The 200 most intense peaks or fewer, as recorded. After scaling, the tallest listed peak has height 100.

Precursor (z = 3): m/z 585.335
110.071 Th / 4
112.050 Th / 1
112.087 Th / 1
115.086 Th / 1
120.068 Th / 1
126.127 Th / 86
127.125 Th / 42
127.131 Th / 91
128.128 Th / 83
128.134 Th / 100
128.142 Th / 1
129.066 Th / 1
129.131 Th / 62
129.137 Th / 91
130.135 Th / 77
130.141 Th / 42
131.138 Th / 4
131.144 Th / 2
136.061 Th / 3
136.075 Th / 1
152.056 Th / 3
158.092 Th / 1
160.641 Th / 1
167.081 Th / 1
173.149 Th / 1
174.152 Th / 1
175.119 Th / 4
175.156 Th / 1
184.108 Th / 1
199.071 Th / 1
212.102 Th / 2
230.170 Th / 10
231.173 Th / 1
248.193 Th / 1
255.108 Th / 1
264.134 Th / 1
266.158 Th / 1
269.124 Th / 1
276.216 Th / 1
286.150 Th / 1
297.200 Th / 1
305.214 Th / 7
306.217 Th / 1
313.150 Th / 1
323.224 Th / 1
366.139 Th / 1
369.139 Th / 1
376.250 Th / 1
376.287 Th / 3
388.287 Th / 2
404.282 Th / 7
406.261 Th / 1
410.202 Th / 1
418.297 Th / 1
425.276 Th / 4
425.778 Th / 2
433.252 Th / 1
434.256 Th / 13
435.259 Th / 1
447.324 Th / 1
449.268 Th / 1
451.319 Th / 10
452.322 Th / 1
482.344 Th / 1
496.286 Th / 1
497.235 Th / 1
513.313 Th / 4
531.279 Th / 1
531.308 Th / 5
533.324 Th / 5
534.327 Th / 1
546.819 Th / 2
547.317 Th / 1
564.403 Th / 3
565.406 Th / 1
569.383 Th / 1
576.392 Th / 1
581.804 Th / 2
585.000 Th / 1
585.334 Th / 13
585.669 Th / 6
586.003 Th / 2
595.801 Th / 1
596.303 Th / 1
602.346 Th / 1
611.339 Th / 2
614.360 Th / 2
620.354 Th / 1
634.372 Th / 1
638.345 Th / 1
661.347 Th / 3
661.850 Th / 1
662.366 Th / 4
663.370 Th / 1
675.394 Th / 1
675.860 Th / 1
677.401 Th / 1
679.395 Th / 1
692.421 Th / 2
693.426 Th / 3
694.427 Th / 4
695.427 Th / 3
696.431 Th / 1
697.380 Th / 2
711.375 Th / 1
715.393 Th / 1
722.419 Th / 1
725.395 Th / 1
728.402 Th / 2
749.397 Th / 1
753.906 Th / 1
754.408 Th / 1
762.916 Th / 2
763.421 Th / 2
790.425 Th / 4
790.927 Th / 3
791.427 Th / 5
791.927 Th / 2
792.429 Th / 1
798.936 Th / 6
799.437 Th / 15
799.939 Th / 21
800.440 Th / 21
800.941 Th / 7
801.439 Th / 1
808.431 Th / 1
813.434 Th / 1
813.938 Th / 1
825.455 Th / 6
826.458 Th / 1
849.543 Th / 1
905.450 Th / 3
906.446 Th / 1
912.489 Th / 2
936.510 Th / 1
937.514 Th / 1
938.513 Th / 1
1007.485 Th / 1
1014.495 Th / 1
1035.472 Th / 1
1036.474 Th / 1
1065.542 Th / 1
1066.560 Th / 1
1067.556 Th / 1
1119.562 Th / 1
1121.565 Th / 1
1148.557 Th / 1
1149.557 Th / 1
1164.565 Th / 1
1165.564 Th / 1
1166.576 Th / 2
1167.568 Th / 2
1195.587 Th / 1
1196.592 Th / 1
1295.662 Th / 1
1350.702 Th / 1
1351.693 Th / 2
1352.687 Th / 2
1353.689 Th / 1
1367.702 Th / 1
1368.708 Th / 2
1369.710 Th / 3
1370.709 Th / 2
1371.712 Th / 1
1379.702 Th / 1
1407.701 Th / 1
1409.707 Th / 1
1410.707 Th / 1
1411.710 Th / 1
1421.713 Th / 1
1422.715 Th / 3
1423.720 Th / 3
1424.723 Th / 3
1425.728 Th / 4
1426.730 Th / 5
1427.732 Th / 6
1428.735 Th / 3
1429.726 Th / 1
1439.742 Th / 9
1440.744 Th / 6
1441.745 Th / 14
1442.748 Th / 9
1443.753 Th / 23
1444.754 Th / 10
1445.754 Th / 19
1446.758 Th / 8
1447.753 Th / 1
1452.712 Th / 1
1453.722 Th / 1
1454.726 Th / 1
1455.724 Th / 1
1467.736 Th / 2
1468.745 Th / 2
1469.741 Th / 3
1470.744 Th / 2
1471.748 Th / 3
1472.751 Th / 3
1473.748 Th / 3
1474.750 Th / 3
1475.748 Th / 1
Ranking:
1. [TMTpro]-VEEQDREIK[TMTpro] (prob. 99%)
Modifications: a TMTpro tag on the N-terminus and a TMTpro tag on K9; Explained intensity: 65%; Cleavages seen: 8 of 8; Protein: Collagen alpha-1(XIV) chain (COL14A1, Q05707); Residues: 338-346; Species: Homo sapiens; Neutral mass: 1752.983 Da; Order taken from the database: none
Labelled peaks: 451.32 = y1, 564.40 = y2, 849.54 = y4, 425.28 = y4 2+, 546.82 = y6 2+, 611.34 = y7 2+, 1350.70 = y8, 675.86 = y8 2+, 404.28 = b1, 533.32 = b2, 662.37 = b3, 790.43 = b4, 905.45 = b5, 531.28 = b6 2+, 595.80 = b7 2+, 376.29 = a1, 634.37 = a3, 585.33 = precursor 3+, 112.09 = R-NH3 immonium, 305.21 = tag ion, 126.13 = reporter ion, 127.13 = reporter ion, 127.13 = reporter ion, 128.13 = reporter ion, 128.13 = reporter ion, 128.14 = reporter ion, 129.13 = reporter ion, 129.14 = reporter ion, 130.14 = reporter ion, 130.14 = reporter ion, 131.14 = reporter ion, 131.14 = reporter ion, 306.22 = tag ion isotope, 425.78 = y4 2+ isotope, 452.32 = y1 isotope, 534.33 = b2 isotope, 547.32 = y6 2+ isotope, 565.41 = y2 isotope, 585.67 = precursor 3+ isotope, 586.00 = precursor 3+ 2nd isotope, 596.30 = b7 2+ isotope, 663.37 = b3 isotope, 906.45 = b5 isotope
Probable co-eluting peptide: [TMTpro]-EPPSQSPNTPLQR/3 at m/z 585.65, with 175.12 = y1, 513.31 = y4, 531.31 = b2, 614.36 = y5, 715.39 = b4, 728.40 = y6, 825.46 = y7, 912.49 = y8

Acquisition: Sample from Homo sapiens. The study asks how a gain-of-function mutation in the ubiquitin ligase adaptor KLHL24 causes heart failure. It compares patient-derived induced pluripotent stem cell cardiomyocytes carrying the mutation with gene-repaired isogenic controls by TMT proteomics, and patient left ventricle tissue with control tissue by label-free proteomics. The digest was prepared with trypsin. Acquired on Orbitrap Exploris 480 with HCD.